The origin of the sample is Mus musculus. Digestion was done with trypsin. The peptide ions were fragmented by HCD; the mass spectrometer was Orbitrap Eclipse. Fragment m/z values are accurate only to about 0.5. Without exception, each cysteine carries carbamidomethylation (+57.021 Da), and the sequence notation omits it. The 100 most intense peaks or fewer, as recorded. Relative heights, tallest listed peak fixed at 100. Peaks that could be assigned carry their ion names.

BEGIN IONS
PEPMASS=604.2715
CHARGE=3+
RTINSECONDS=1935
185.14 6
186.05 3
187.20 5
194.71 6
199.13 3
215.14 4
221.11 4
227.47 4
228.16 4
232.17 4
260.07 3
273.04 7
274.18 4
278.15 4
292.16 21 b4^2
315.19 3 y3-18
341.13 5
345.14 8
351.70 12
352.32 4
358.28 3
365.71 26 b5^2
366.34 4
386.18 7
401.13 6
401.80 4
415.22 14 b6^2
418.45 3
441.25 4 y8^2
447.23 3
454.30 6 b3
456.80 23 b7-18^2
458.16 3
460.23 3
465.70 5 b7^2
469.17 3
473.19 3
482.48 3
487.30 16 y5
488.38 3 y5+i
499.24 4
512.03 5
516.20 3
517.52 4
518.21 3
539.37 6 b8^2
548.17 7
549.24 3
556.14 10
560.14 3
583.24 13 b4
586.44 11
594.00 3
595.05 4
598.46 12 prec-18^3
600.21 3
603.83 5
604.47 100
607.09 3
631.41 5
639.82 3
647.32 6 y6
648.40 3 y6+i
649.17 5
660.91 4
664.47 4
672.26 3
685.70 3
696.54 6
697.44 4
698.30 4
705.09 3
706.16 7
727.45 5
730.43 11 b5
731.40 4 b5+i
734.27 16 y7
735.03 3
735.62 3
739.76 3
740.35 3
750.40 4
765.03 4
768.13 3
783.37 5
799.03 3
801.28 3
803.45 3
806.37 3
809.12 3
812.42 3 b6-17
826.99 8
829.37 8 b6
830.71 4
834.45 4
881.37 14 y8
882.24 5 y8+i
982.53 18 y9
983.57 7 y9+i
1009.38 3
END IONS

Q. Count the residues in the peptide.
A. The peptide is 15 residues long.

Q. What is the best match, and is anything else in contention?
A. RCHEFVTFSCPGADK
Confidence in the match: 0.99
Other contenders: none close

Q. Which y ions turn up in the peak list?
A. y5, y6, y7, y8 and y9.